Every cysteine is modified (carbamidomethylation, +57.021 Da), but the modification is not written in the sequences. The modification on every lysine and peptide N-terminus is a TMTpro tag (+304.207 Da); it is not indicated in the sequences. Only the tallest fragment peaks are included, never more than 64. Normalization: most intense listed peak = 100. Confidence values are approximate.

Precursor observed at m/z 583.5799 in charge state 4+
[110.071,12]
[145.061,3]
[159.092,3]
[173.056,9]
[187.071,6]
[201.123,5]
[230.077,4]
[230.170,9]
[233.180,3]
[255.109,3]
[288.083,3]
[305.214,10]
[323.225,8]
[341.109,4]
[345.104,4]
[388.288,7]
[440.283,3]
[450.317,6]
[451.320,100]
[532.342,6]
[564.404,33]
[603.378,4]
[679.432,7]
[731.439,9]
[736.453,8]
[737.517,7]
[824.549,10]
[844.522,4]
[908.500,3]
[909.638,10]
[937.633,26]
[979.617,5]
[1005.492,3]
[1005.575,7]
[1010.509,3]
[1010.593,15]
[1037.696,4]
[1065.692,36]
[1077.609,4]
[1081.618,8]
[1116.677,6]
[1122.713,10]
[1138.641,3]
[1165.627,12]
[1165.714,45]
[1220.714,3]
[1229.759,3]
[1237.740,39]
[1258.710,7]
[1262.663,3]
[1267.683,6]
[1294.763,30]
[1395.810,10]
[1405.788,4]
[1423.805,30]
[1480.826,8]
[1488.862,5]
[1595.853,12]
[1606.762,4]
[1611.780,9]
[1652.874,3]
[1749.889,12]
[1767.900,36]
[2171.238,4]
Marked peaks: 451.320 y_1 +K | 564.404 y_2 +L | 679.432 y_3 +D | 736.453 y_4 +G | 908.500 y_6 +GD | 737.517 b_1 +K | 824.549 b_2 +S | 937.633 b_3 +I | 1065.692 b_4 +Q | 1122.713 b_5 +G | 1237.740 b_6 +D | 1294.763 b_7 +G | 1423.805 b_8 +E | 1480.826 b_9 +G | 1595.853 b_10 +D | 1652.874 b_11 +G | 1767.900 b_12 +D | 1220.714 b_6-NH3 | 1405.788 b_8-H2O | 1749.889 b_12-H2O | 909.638 a_3 | 1037.696 a_4 | 1395.810 a_8 | 145.061 internal GD-CO | 173.056 internal GD | 187.071 internal GE | 201.123 internal SI | 230.077 internal GDG | 288.083 internal DGD | 345.104 internal GDGD | 305.214 whole tag
Peptide: KSIQGDGEGDGDLK
Probability: 99%
Modified residues: only the fixed ones; Elemental formula: C81[13C]21H170N20[15N]6O34; Calculated monoisotopic mass: 2330.2899 Da; Precursor mass error: +0.2 ppm; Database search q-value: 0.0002; From protein: Beta-soluble NSF attachment protein (Napb, P85969); Protein positions: 284-297; Species: Rattus norvegicus; Observed mass: 2330.290 Da

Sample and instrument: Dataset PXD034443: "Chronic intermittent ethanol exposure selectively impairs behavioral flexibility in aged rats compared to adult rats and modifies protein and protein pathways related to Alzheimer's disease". The biological source of the sample is Rattus norvegicus. The sample: material: hippocampus; time: young adult (8 weeks old at start); tmt mix: ethanol gavage and water gavage rats; fraction: 1. The proteins underwent trypsin digestion. Spectrometer: Q Exactive HF.